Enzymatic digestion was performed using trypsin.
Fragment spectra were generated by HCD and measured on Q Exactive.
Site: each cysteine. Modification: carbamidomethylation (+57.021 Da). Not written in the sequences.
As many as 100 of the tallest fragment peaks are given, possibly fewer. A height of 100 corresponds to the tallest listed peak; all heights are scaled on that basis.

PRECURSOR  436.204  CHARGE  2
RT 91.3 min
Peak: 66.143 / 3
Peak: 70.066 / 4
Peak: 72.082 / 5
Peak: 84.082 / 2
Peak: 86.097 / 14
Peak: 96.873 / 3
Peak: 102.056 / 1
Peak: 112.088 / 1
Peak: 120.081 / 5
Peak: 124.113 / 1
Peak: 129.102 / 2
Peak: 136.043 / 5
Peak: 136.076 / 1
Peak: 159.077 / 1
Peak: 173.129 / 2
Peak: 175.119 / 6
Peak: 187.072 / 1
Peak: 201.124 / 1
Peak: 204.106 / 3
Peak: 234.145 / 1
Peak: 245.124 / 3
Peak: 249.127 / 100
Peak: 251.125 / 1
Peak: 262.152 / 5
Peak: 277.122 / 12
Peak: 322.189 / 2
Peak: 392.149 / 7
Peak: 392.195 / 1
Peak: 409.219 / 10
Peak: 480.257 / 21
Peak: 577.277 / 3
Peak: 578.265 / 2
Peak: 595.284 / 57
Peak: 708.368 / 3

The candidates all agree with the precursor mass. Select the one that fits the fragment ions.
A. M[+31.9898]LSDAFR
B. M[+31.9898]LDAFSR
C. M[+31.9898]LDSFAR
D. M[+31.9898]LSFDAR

(B)

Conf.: 90%
Fragment matches: 86.097 is imm. L/I, 112.088 is imm. R-17, 120.081 is imm. F, 136.043 is a1, 159.077 is int(DA-28), 175.119 is y1, 187.072 is int(DA), 245.124 is y2-17, 249.127 is a2, 262.152 is y2, 277.122 is b2, 392.149 is b3, 392.195 is y3-17, 409.219 is y3, 480.257 is y4, 577.277 is y5-18, 595.284 is y5, 708.368 is y6